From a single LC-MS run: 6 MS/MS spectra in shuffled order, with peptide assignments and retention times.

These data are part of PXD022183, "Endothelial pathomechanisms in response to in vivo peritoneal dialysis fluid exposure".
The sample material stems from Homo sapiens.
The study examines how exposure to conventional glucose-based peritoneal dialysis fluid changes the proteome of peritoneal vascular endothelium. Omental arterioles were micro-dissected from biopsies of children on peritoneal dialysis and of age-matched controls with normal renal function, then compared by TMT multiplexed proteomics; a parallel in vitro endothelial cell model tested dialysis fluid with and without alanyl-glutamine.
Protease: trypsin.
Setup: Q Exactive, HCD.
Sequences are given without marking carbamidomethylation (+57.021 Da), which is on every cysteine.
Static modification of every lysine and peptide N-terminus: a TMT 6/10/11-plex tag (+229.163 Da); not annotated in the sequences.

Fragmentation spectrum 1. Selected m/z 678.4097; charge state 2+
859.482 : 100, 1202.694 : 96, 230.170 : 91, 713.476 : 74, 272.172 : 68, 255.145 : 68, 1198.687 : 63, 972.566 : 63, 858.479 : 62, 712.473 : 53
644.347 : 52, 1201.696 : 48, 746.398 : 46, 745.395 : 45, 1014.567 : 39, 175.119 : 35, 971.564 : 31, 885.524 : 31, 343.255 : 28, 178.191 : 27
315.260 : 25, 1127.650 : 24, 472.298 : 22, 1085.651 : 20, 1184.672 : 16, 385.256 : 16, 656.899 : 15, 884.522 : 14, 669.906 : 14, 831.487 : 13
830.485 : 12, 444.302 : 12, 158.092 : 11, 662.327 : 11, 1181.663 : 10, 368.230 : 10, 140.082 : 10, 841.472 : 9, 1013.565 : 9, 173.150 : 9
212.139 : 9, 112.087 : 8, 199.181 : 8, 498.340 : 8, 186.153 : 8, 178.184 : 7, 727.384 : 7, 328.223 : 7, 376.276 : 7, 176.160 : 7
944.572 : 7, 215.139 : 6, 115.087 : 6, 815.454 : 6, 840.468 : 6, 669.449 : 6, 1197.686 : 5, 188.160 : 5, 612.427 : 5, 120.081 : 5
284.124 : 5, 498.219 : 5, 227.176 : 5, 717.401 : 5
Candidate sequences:
1) LEGDTLIIPR (99%)
Marked peaks: 230.170 = cleaved tag, 272.172 = y2, 255.145 = y2-NH3, 858.479 = b6, 712.473 = y6, 644.347 = b4, 745.395 = b5, 175.119 = y1, 971.564 = b7, 343.255 = b1, 315.260 = a1, 472.298 = b2, 385.256 = y3, 884.522 = y8, 830.485 = a6, 444.302 = a2, 158.092 = y1-NH3, 368.230 = y3-NH3, 1013.565 = y9, 112.087 = Imm-R-NH3, 498.340 = y4, 727.384 = b5-H2O, 328.223 = TLI internal, 840.468 = b6-H2O, 717.401 = a5
Retention time: 85.5 min

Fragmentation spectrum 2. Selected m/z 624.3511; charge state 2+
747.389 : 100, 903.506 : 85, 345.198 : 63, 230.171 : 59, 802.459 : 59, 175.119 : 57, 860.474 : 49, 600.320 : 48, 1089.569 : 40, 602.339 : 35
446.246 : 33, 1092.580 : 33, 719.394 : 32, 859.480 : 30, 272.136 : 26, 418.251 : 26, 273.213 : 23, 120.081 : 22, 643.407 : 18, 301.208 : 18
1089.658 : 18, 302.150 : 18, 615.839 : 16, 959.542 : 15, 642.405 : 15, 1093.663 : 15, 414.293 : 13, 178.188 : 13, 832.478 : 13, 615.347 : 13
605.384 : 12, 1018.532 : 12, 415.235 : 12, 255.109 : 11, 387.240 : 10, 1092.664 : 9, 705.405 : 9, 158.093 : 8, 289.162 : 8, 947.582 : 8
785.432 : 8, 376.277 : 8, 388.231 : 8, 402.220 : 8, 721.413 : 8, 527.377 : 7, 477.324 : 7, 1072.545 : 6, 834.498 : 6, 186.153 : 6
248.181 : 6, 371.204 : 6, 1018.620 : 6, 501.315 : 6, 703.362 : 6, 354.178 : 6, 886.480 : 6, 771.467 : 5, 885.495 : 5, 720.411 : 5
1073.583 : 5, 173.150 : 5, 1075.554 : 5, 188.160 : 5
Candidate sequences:
1) DTPGFIVNR (99%)
Marked peaks: 747.389 = b5, 903.506 = y8, 345.198 = b1, 230.171 = cleaved tag, 802.459 = y7, 175.119 = y1, 860.474 = b6, 600.320 = b4, 446.246 = b2, 719.394 = a5, 272.136 = y2-NH3, 418.251 = a2, 120.081 = Imm-F, 302.150 = PGF internal, 615.839 = p-NH3++, 959.542 = b7, 832.478 = a6, 615.347 = p-H2O++, 415.235 = PGFI internal, 705.405 = y6, 158.093 = y1-NH3, 289.162 = y2, 785.432 = y7-NH3, 388.231 = y3, 371.204 = y3-NH3, 501.315 = y4, 886.480 = y8-NH3, 885.495 = y8-H2O, 1073.583 = b8
Retention time: 63.0 min

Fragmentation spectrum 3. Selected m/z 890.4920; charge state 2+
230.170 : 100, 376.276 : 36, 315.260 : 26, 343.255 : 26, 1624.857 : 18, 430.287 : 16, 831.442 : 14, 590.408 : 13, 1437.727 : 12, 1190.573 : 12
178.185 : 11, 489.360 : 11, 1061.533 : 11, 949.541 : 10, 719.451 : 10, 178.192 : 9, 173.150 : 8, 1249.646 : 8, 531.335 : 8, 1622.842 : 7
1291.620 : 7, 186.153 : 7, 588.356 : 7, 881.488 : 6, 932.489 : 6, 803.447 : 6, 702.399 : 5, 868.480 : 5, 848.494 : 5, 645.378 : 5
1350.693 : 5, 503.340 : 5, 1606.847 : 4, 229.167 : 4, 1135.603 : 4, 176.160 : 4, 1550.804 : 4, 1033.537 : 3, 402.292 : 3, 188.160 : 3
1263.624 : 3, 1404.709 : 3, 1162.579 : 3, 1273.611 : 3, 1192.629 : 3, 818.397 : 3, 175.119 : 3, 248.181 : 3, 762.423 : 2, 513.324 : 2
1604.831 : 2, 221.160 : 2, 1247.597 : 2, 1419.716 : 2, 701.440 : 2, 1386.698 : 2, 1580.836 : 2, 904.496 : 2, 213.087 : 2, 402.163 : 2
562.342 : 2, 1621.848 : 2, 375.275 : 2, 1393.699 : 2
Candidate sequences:
1) ISTGGGETEETLK (99%)
Marked peaks: 230.170 = cleaved tag, 376.276 = y1, 315.260 = a1, 343.255 = b1, 430.287 = b2, 831.442 = b7, 590.408 = y3, 1437.727 = y12, 1190.573 = b10, 489.360 = y2, 1061.533 = b9, 949.541 = y6, 719.451 = y4, 1249.646 = y10, 531.335 = b3, 1291.620 = b11, 588.356 = b4, 881.488 = p-H2O++, 932.489 = b8, 803.447 = a7, 702.399 = b6, 848.494 = y5, 645.378 = b5, 1350.693 = y11, 503.340 = a3, 1135.603 = y8, 1033.537 = a9, 402.292 = a2, 1263.624 = a11, 1404.709 = b12, 1162.579 = a10, 1273.611 = b11-H2O, 1192.629 = y9, 513.324 = b3-H2O, 1419.716 = y12-H2O, 701.440 = y4-H2O, 1386.698 = b12-H2O, 904.496 = a8
Retention time: 59.1 min

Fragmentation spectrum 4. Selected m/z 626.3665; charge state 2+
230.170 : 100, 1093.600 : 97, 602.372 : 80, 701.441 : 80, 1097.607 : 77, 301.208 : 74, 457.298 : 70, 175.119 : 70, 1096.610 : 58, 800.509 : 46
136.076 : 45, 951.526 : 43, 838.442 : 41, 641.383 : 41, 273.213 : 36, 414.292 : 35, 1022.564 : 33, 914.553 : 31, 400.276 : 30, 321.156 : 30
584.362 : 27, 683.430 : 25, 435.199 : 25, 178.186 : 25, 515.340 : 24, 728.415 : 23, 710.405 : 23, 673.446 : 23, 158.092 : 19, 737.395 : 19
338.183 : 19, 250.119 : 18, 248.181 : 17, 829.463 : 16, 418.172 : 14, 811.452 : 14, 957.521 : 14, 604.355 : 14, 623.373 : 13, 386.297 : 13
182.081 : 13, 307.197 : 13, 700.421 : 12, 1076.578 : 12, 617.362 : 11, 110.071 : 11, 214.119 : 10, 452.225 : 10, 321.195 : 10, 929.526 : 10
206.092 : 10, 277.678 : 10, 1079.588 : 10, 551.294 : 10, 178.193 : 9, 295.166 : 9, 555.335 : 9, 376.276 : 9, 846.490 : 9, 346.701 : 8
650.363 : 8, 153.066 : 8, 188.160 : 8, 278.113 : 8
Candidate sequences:
1) ALTSVVNYR (99%)
Marked peaks: 230.170 = cleaved tag, 602.372 = b4, 701.441 = b5, 301.208 = b1, 175.119 = y1, 800.509 = b6, 136.076 = Imm-Y, 951.526 = y8, 838.442 = y7, 273.213 = a1, 414.292 = b2, 914.553 = b7, 321.156 = y2-NH3, 584.362 = b4-H2O, 683.430 = b5-H2O, 435.199 = y3-NH3, 515.340 = b3, 673.446 = a5, 158.092 = y1-NH3, 737.395 = y6, 338.183 = y2, 250.119 = NY-CO internal, 386.297 = a2, 617.362 = p-H2O++, 214.119 = VN internal, 452.225 = y3, 551.294 = y4, 650.363 = y5, 278.113 = NY internal
Retention time: 68.8 min

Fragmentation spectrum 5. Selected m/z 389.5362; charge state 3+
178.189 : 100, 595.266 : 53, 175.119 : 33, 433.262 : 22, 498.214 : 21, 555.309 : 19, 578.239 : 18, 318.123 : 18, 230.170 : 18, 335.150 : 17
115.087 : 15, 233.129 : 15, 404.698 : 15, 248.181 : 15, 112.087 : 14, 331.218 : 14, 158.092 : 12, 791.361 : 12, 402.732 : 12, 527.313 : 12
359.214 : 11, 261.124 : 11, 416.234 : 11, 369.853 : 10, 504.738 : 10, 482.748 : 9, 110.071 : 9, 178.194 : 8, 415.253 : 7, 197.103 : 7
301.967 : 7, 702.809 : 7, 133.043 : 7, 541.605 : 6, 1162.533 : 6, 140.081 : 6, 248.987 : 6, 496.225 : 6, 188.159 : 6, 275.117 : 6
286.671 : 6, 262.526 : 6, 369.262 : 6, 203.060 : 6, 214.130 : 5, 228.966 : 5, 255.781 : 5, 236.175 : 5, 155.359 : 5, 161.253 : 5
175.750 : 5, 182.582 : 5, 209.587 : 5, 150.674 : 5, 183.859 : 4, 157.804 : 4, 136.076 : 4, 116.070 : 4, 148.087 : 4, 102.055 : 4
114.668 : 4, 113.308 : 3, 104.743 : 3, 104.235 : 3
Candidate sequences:
1) EGRPYCR (99%)
Marked peaks: 595.266 = y4, 175.119 = y1, 498.214 = y3, 555.309 = b3-NH3, 578.239 = y4-NH3, 318.123 = y2-NH3, 230.170 = cleaved tag, 335.150 = y2, 404.698 = y6++, 112.087 = Imm-R-NH3, 331.218 = a1, 158.092 = y1-NH3, 791.361 = y6-NH3, 359.214 = b1, 416.234 = b2, 133.043 = Imm-C(cam), 286.671 = b3++, 136.076 = Imm-Y, 102.055 = Imm-E
Retention time: 22.0 min

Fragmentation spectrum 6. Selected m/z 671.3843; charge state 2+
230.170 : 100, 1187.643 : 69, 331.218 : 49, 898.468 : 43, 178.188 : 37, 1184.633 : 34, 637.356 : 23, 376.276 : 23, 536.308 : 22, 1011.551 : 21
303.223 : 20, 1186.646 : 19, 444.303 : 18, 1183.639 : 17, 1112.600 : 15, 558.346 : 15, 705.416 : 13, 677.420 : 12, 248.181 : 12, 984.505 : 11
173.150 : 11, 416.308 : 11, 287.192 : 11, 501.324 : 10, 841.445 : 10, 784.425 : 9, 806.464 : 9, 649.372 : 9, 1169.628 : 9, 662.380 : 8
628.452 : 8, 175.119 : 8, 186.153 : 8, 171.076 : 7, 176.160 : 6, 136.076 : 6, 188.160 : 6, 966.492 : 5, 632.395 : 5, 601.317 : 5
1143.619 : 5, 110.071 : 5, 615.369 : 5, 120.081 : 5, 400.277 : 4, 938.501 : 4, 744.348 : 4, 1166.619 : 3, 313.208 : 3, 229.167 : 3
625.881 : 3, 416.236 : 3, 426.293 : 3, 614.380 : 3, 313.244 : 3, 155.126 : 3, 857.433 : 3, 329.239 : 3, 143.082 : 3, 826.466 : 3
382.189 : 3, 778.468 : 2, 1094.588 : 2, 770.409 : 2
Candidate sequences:
1) GTAVFTCK (95%)
Marked peaks: 230.170 = cleaved tag, 637.356 = y3, 376.276 = y1, 536.308 = y2, 558.346 = b4, 705.416 = b5, 677.420 = a5, 287.192 = b1, 784.425 = y4, 806.464 = b6, 662.380 = p-H2O++, 966.492 = b7, 120.081 = Imm-F, 938.501 = a7, 778.468 = a6
Retention time: 67.0 min